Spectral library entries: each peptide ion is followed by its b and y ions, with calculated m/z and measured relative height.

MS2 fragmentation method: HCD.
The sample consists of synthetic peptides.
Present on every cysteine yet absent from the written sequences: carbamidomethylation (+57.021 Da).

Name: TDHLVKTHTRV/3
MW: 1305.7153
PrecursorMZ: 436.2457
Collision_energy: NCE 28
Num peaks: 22
217.0819 24 b2
256.6506 47 y4^2
274.1874 4 y2
307.1745 55 y5^2
354.1408 59 b3
371.2219 49 y6^2
375.2350 53 y3
398.2216 4 b7^2
420.7561 59 y7^2
466.7511 11 b8^2
467.2249 44 b4
477.2982 100 y8^2
512.2939 73 y4
545.8276 95 y9^2
566.2933 34 b5
595.3254 15 b10^2
603.3411 21 y10^2
613.3416 72 y5
694.3882 9 b6
741.4366 35 y6
840.5050 35 y7
953.5891 7 y8

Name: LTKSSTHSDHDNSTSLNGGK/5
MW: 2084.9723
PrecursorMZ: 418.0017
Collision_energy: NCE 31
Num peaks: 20
131.0815 3 y3^2
147.1128 39 y1
188.1030 2 y4^2
204.1343 41 y2
215.1390 23 b2
261.1557 100 y3
375.1987 88 y4
378.2060 3 b7^2
403.8547 13 b11^3
430.2660 3 b4
441.8690 49 b12^3
470.8797 19 b13^3
488.2827 10 y5
490.2186 3 y14^3
547.7649 10 b10^2
575.3148 3 y6
605.2784 15 b11^2
662.2998 37 b12^2
705.8159 15 b13^2
756.3397 3 b14^2

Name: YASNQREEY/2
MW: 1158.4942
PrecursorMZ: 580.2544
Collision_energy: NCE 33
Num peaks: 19
182.0812 13 y1
235.1077 34 b2
311.1237 1 y2
322.1397 4 b3
419.6881 1 y6^2
425.1961 1 b7^2
436.1827 1 b4
463.2041 1 y7^2
489.7174 4 b8^2
498.7227 1 y8^2
564.2413 1 b5
596.2675 9 y4
720.3423 2 b6
724.3260 11 y5
838.3690 18 y6
849.3849 3 b7
925.4010 100 y7
978.4276 10 b8
996.4381 37 y8

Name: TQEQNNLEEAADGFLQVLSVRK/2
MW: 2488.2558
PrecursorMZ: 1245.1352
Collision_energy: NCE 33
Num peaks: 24
230.1135 37 b2
303.2139 33 y2
359.1561 20 b3
402.2823 10 y3
487.2147 12 b4
489.3144 62 y4
601.2576 10 b5
602.3984 44 y5
701.4669 28 y6
715.3005 11 b6
828.3846 16 b7
829.5254 38 y7
942.6095 32 y8
957.4272 10 b8
1089.6779 10 y9
1146.6993 100 y10
1157.5070 9 b10
1261.7263 50 y11
1332.7634 66 y12
1403.8005 68 y13
1532.8431 50 y14
1661.8857 60 y15
1774.9697 14 y16
1889.0127 14 y17

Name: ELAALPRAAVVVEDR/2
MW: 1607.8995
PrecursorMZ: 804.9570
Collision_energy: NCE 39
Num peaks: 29
175.1190 100 y1
243.1339 33 b2
290.1459 61 y2
314.1711 50 b3
385.2082 27 b4
419.1885 5 y3
447.2638 2 b9^2
498.2922 4 b5
507.7882 1 y9^2
518.2569 5 y4
546.3322 1 b11^2
556.3146 16 y10^2
612.8566 4 y11^2
617.3253 7 y5
648.3751 4 y12^2
683.8937 4 y13^2
716.3937 5 y6
740.4357 17 y14^2
751.4461 5 b7
787.4308 10 y7
822.4832 5 b8
858.4680 17 y8
893.5203 4 b9
992.5887 12 b10
1091.6571 13 b11
1111.6218 2 y10
1190.7256 7 b12
1319.7682 14 b13
1434.7952 23 b14

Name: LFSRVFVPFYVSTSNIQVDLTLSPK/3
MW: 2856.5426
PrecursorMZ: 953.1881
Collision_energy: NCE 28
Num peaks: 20
147.1128 12 y1
244.1656 26 y2
331.1976 43 y3
473.7791 15 b8^2
628.8450 32 b10^2
678.3792 19 b11^2
721.8952 23 b12^2
773.4404 17 y7
849.4981 100 b7
872.5088 24 y8
929.4985 16 b16^2
993.5278 12 b17^2
1000.5673 58 y9
1093.6193 37 b9
1113.6514 23 y10
1227.6943 22 y11
1256.6826 29 b10
1314.7263 29 y12
1355.7511 33 b11
1502.8060 23 y14

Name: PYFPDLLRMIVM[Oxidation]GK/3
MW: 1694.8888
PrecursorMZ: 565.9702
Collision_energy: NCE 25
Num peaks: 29
147.1128 1 y1
204.1343 3 y2
261.1234 49 b2
351.1697 2 y3
408.1918 17 b3
425.7355 1 y7^2
450.2381 1 y4
482.2775 1 y8^2
501.7740 1 b8^2
505.2445 1 b4
538.8196 16 y9^2
563.3221 1 y5
567.2943 1 b9^2
596.3331 2 y10^2
620.2715 4 b5
623.8363 1 b10^2
644.8594 74 y11^2
673.3705 1 b11^2
694.3626 1 y6
718.3936 100 y12^2
733.3555 1 b6
746.8882 1 b12^2
775.3989 1 b13^2
799.9253 38 y13^2
846.4396 1 b7
850.4637 1 y7
1076.6318 1 y9
1133.5812 1 b9
1288.7115 1 y11

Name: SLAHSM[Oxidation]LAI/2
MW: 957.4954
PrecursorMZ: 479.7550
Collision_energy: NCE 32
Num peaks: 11
132.1019 76 y1
201.1234 12 b2
203.1390 27 y2
272.1605 4 b3
322.1471 28 b6^2
378.6891 8 b7^2
409.2194 16 b4
496.2514 16 b5
643.2868 100 b6
756.3709 80 b7
827.4080 26 b8

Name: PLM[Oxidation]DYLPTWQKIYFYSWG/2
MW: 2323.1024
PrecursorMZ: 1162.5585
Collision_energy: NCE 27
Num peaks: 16
211.1441 5 b2
262.1186 18 y2
349.1506 18 y3
358.1795 29 b3
473.2065 36 b4
512.2140 6 y4
636.2698 56 b5
659.2824 7 y5
749.3538 100 b6
947.4543 7 b8
988.4868 18 b15^2
1032.0028 8 b16^2
1063.5248 6 y8
1191.5834 15 y9
1261.5922 6 b10
1575.7631 39 y12

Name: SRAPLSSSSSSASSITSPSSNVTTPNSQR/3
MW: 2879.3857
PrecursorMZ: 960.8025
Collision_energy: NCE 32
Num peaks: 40
175.1190 9 y1
244.1404 5 b2
301.1562 4 y5^2
315.1775 5 b3
390.2096 8 y3
437.2249 4 b9^2
524.2569 5 b11^2
525.3143 13 b5
559.7755 7 b12^2
601.3052 75 y5
603.2914 4 b13^2
612.3464 6 b6
644.3180 17 y12^2
687.8340 6 y13^2
699.3784 6 b7
702.3529 30 y6
703.3495 12 b15^2
753.8734 7 b16^2
786.4105 6 b8
797.3893 3 b17^2
803.4006 77 y7
873.4424 10 b9
902.4690 17 y8
960.4745 100 b10
960.9665 29 y19^2
1016.5120 13 y9
1039.5034 4 b22^2
1047.5065 6 b11
1103.5439 12 y10
1118.5437 15 b12
1190.5760 10 y11
1205.5757 12 b13
1287.6288 76 y12
1292.6077 18 b14
1374.6608 23 y13
1405.6918 16 b15
1475.7085 25 y14
1506.7395 13 b16
1588.7925 5 y15
1593.7715 16 b17

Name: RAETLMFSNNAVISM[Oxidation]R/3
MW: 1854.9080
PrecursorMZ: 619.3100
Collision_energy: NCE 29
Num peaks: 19
175.1190 41 y1
409.1864 37 y3
425.2180 7 b7^2
468.7340 12 b8^2
522.2704 83 y4
571.3198 62 b5
582.7770 35 b10^2
618.2955 67 b11^2
621.3389 73 y5
692.3760 35 y6
702.3604 100 b6
806.4189 23 y7
849.4287 59 b7
920.4619 9 y8
936.4608 22 b8
1007.4938 15 y9
1050.5037 22 b9
1164.5466 7 b10
1235.5837 15 b11

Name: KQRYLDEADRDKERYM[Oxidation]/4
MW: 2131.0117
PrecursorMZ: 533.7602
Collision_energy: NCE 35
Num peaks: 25
166.0532 50 y1
257.1608 1 b2
288.6663 2 b4^2
329.1166 2 y2
345.2083 5 b5^2
371.6812 1 y5^2
402.7218 12 b6^2
425.8862 1 b10^3
464.2285 4 b11^3
467.2431 3 b7^2
481.8771 2 y11^3
485.2177 3 y3
502.7616 4 b8^2
506.9268 4 b12^3
507.2453 23 y7^2
560.2751 6 b9^2
564.7587 6 y8^2
600.2773 17 y9^2
625.9600 15 y14^3
664.7986 33 y10^2
668.6462 100 y15^3
722.3121 26 y11^2
742.3552 6 y5
778.8541 4 y12^2
860.3858 3 y13^2

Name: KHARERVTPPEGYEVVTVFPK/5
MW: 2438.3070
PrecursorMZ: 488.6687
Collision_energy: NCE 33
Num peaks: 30
147.1128 9 y1
244.1656 61 y2
245.6548 1 y4^2
266.1612 1 b2
296.1787 2 y5^2
326.8579 1 b8^3
345.7129 3 y6^2
359.2088 4 b9^3
391.2340 27 y3
391.5598 4 b10^3
395.2471 1 y7^2
434.5739 6 b11^3
453.5811 17 b12^3
489.7832 4 b8^2
490.3024 12 y4
507.9355 2 b13^3
538.3096 1 b9^2
550.9498 5 b14^3
583.9725 1 b15^3
586.8360 1 b10^2
591.3501 40 y5
622.3420 1 b5
651.3573 18 b11^2
679.8680 100 b12^2
690.4185 21 y6
725.3917 1 y19^3
761.3997 41 b13^2
789.4869 4 y7
825.9210 51 b14^2
875.4552 2 b15^2

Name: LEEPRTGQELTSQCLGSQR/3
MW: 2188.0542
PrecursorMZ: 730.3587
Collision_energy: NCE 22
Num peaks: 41
175.1190 13 y1
243.1339 53 b2
303.1775 9 y2
360.6765 12 y6^2
372.1765 24 b3
390.2096 25 y3
424.7058 16 y7^2
447.2310 100 y4
456.2327 6 b8^2
468.2218 25 y8^2
518.7457 29 y9^2
520.7540 62 b9^2
560.3151 58 y5
575.2877 12 y10^2
577.2960 51 b10^2
625.3304 4 b5
627.8199 70 b11^2
639.8090 6 y11^2
671.3359 23 b12^2
720.3458 96 y6
726.3781 27 b6
735.3652 24 b13^2
783.3995 5 b7
815.3805 42 b14^2
848.4043 51 y7
871.9225 31 b15^2
900.4332 28 b16^2
909.4498 81 y16^2
911.4581 16 b8
935.4363 93 y8
943.9493 9 b17^2
973.9711 77 y17^2
1007.9786 6 b18^2
1036.4840 72 y9
1038.4923 17 y18^2
1040.5007 48 b9
1149.5681 10 y10
1153.5848 38 b10
1254.6324 22 b11
1341.6644 8 b12
1469.7230 7 b13